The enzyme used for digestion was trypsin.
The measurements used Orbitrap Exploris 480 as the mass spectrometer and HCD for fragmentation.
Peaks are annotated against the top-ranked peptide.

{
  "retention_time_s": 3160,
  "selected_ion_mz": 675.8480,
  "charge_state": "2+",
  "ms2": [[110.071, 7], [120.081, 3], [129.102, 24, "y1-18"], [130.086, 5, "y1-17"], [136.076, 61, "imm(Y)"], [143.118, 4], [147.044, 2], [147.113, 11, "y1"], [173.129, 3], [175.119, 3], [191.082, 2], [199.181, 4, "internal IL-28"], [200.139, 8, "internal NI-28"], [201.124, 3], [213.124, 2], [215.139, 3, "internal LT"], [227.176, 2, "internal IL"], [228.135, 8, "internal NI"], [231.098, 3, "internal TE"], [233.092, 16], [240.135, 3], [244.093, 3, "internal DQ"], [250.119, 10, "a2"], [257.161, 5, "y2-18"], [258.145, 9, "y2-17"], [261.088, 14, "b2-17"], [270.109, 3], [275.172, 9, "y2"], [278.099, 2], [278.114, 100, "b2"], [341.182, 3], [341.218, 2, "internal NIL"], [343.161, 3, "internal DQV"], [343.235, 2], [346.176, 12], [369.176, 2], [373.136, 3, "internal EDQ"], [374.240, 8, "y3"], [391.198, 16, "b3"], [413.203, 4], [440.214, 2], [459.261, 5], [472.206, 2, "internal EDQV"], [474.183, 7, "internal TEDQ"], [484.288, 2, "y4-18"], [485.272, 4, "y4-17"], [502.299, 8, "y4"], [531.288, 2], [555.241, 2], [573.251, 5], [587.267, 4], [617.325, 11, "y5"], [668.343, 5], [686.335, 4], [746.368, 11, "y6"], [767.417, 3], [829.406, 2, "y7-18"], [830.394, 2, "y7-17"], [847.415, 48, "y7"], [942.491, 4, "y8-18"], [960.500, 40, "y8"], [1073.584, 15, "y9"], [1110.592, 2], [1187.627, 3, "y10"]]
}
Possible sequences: {"YNILTEDQVQK": "firm, 99%"}
Modified residues: none
Elemental formula: C59H95N15O21
Monoisotopic mass: 1349.6827 Da
Intensity explained: 80%
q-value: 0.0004
Measured neutral mass: 1349.681 Da